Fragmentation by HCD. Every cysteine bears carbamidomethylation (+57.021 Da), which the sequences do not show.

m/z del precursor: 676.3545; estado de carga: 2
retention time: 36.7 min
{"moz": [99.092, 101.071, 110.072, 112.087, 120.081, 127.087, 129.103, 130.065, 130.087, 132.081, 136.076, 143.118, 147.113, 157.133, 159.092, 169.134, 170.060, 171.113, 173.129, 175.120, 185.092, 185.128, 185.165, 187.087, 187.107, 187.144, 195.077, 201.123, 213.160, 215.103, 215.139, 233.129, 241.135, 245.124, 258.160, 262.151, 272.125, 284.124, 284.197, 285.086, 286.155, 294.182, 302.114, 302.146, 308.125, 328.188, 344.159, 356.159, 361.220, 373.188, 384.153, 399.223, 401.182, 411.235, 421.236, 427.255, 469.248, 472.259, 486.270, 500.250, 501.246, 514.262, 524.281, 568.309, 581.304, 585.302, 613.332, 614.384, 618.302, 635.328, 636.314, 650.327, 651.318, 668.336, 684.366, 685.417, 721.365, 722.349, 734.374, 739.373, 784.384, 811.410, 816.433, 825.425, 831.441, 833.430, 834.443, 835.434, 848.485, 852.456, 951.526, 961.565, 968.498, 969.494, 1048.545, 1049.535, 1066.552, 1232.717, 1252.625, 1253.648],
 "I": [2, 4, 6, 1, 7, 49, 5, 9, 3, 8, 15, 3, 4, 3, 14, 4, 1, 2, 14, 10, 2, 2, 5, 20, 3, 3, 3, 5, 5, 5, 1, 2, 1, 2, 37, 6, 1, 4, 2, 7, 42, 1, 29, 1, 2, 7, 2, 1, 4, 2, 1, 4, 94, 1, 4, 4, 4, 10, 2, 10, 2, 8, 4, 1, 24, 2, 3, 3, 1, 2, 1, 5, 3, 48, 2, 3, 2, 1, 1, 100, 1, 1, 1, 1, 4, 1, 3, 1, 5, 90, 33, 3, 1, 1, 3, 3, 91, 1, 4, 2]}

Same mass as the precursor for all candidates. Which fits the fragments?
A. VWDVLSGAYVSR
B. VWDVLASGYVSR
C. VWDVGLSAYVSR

B. Number of matched b and y ions: 13 for A, 16 for B and 11 for C.

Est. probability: 0.99
Fragment assignments: 112.087 Imm-R-17, 136.076 Imm-Y, 157.133 int(LA-28), 159.092 Imm-W, 175.120 y1, 185.128 int(LA), 185.165 int(VL-28), 187.107 int(VS), 213.160 int(VL), 215.103 int(DV), 245.124 y2-17, 258.160 a2, 262.151 y2, 284.197 int(VLA), 286.155 b2, 302.114 int(WD), 308.125 int(SGY), 328.188 int(DVL), 361.220 y3, 373.188 a3, 399.223 int(DVLA), 401.182 b3, 472.259 a4, 500.250 b4, 514.262 int(WDVL), 524.281 y4, 581.304 y5, 613.332 b5, 618.302 y11-17^2, 650.327 y6-18, 668.336 y6, 684.366 b6, 721.365 y7-18, 722.349 y7-17, 739.373 y7, 834.443 y8-18, 835.434 y8-17, 852.456 y8, 951.526 y9, 1048.545 y10-18, 1049.535 y10-17, 1066.552 y10, 1252.625 y11